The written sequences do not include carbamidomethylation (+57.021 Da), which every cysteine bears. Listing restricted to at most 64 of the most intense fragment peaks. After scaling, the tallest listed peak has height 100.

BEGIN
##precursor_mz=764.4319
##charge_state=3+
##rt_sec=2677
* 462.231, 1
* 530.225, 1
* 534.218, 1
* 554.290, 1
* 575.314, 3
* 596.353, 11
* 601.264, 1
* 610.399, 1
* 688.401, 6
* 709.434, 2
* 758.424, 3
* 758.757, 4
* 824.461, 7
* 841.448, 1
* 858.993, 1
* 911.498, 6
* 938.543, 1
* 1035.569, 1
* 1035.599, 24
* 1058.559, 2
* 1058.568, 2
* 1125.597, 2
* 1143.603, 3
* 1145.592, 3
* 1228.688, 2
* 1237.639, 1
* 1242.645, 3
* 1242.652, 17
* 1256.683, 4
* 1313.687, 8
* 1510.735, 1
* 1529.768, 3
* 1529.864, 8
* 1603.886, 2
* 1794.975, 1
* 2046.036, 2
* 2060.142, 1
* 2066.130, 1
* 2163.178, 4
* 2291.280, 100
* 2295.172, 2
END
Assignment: KPGTLISSNTSGIPIHLLTEGR
Certainty: very high, 99%
PTMs: none
Molecular formula: C100H171N29O32
Precursor mass error: +4.1 ppm
Explained intensity: 66%
Bond coverage: 11 of 21
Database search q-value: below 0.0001
Observed mass: 2290.274 Da
Assigned peaks: y4 (462.231) | y5 (575.314) | y6 (688.401) | y8 (938.543) | y9 (1035.599) | y16 2+ (841.448) | y17 (1794.975) | y20 (2066.130) | y21 (2163.178) | b6 (610.399) | b12 (1143.603) | b13 (1256.683) | b16 (1603.886) | b17 2+ (858.993) | b20 (2060.142) | b12-H2O (1125.597) | a13 (1228.688) | precursor-H2O 3+ (758.424) | precursor-NH3 3+ (758.757) | precursor (2291.280)

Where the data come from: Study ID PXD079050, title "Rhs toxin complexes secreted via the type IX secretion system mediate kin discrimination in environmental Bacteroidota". The sample analysed here came from Chryseobacterium nematophagum. Experimental condition: material: culture supernatant (secreted proteins); time: overnight culture; extract: TCA precipitation. The peptides come from proteins digested with trypsin. Recorded on timsTOF HT.